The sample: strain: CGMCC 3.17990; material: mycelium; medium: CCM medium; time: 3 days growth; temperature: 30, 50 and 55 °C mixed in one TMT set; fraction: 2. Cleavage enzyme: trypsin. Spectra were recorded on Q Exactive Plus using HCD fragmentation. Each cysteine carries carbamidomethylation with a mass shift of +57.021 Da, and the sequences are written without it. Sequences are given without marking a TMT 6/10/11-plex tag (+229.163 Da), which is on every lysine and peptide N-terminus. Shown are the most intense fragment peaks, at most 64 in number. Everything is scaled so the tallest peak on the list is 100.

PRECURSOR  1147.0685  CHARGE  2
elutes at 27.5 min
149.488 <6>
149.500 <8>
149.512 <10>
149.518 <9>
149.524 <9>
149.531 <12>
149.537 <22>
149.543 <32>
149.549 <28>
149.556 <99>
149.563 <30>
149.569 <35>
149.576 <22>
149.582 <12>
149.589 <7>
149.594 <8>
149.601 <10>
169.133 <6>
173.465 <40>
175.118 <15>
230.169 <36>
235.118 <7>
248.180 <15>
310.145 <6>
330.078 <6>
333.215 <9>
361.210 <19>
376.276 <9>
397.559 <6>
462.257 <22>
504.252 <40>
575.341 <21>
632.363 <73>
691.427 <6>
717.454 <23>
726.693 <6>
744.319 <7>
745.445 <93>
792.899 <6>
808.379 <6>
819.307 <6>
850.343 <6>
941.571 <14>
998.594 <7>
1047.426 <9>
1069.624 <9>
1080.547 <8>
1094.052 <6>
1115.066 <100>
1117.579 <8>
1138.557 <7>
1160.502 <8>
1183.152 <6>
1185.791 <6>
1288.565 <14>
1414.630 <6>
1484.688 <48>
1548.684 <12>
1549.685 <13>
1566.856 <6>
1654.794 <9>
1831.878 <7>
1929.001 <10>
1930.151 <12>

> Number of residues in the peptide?
A total of 20 residues.

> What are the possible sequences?
MTLGLPVGAIM[+15.9949]NCADNSGAR
Estimated confidence: near certain, 99%

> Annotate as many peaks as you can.
175.118  y1
230.169  whole tag
333.215  a1
361.210  b1
462.257  b2
504.252  y5
575.341  b3
632.363  b4
717.454  a5
745.445  b5
850.343  y8
941.571  b7
998.594  b8
1047.426  y10-CH4SO
1069.624  b9
1115.066  parent-CH4SO(2+)
1138.557  parent-NH3(2+)
1160.502  y11-CH4SO
1288.565  y13-CH4SO
1484.688  y15-CH4SO
1548.684  y15
1549.685  y15+i
1654.794  y17-CH4SO
1831.878  y18

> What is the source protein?
60S ribosomal protein l23-like protein (CTHT_0074440, G0SI44, Chaetomium thermophilum), residues 15 to 34.

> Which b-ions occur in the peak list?
b1, b2, b3, b4, b5, b7, b8 and b9.

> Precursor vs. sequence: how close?
Computed m/z 1147.0687, giving -0.1 ppm error.

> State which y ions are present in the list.
y1, y5, y8, y15 and y18.